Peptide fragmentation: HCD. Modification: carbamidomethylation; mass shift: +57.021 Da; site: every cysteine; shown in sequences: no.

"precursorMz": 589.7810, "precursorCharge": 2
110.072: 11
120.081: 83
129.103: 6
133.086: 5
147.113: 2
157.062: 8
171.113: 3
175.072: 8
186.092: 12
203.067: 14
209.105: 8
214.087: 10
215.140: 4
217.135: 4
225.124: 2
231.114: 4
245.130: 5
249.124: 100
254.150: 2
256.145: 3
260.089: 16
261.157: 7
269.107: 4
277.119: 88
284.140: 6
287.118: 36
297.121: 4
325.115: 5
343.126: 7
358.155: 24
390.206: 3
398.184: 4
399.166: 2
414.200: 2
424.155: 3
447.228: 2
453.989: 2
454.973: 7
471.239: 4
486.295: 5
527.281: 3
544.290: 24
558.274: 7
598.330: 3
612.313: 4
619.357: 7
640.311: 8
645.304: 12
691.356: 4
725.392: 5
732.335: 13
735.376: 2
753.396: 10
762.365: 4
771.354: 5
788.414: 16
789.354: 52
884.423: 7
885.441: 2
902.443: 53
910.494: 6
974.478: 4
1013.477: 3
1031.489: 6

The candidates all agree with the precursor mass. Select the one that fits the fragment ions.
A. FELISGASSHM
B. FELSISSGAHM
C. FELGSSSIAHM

C, namely FELGSSSIAHM. The counts of b and y ions that match are 6 for A, 7 for B and 12 for C.

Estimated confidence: 0.99
Assigned peaks: [(110.072, "imm. H"), (120.081, "imm. F"), (157.062, "int(SS-18)"), (171.113, "int(LG)"), (175.072, "int(SS)"), (209.105, "int(AH)"), (249.124, "a2"), (269.107, "y2-18"), (277.119, "b2"), (287.118, "y2"), (358.155, "y3"), (390.206, "b3"), (447.228, "b4"), (471.239, "y4"), (558.274, "y5"), (645.304, "y6"), (732.335, "y7"), (771.354, "y8-18"), (789.354, "y8"), (884.423, "y9-18"), (902.443, "y9"), (1013.477, "y10-18"), (1031.489, "y10")]